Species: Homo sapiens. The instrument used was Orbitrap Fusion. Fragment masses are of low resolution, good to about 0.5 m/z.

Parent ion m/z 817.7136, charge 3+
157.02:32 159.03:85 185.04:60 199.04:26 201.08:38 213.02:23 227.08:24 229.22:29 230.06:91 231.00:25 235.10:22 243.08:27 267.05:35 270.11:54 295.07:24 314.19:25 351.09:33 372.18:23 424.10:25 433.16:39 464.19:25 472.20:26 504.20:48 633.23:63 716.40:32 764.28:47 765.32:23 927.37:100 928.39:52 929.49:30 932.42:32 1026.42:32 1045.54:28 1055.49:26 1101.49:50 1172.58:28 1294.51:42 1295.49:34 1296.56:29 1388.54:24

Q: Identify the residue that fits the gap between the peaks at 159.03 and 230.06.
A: Subtraction gives 71.03, which matches the residue mass of alanine (A) (71.04).

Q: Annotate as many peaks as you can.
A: 270.11 y2 +DK[+8.0142], 433.16 y3 +Y, 504.20 y4 +A, 633.23 y5 +E, 764.28 y6 +M, 927.37 y7 +Y, 464.19 y7++, 1026.42 y8 +V, 159.03 b2 +SA, 230.06 b3 +A, 472.20 b5 +LE, 1294.51 b12, 213.02 b3-NH3, 765.32 y6 13C, 1295.49 b12 13C

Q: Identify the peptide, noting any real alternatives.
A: SAALEEVLDK[+8.0142]DDMVYMEAYDK[+8.0142]
Est. probability: 0.99

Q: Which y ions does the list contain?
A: y2, y3, y4, y5, y6, y7 and y8.

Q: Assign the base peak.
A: Identity of m/z 927.37: y7 - the last 7 residues (YMEAYDK), charge 1+.

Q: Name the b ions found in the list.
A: b2, b3, b5 and b12.

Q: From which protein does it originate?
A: Exportin-4 (XPO4, Q9C0E2), residues 385 to 405.